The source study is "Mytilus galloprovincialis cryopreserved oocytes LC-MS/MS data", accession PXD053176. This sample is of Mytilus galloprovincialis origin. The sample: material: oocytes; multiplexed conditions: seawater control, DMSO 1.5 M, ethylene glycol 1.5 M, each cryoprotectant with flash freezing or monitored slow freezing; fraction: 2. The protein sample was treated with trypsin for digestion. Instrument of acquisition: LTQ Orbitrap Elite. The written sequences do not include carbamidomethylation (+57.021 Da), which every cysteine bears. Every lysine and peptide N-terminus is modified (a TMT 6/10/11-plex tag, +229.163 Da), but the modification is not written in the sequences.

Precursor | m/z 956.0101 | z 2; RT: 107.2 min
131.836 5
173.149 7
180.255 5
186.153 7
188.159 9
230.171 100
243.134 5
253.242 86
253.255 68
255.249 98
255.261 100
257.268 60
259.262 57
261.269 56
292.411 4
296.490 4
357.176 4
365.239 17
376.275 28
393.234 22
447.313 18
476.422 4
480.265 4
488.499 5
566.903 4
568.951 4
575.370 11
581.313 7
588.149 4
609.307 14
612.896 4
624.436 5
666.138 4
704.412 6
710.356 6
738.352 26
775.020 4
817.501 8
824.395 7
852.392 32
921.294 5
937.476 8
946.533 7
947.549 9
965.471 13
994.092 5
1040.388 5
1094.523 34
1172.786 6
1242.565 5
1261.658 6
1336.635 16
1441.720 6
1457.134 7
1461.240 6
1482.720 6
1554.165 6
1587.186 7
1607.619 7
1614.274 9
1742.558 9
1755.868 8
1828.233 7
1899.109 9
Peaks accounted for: 230.17 [tag ion]; 357.18 [int ENL]; 365.24 [a1]; 376.28 [y1]; 393.23 [b1]; 447.31 [y2]; 480.27 [b2]; 575.37 [y3]; 581.31 [a3]; 609.31 [b3]; 704.41 [y4]; 710.36 [a4]; 738.35 [b4]; 817.50 [y5]; 824.40 [a5]; 852.39 [b5]; 937.48 [a6]; 946.53 [y6]; 965.47 [b6]; 1094.52 [b7]; 1336.64 [b9]
Proposed peptide: YSEENLEIEQAK
Posterior probability: 0.99
Modifications: only the fixed ones | Calculated mass: 1910.0039 Da | Error: +0.9 ppm | Matched intensity: 34% | Cleavages seen: 11 of 11 | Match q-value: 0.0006 | Source protein: endopeptidase La (MGAL_10B003575, A0A8B6GU80) | Residues: 24-35 | Observed mass: 1910.006 Da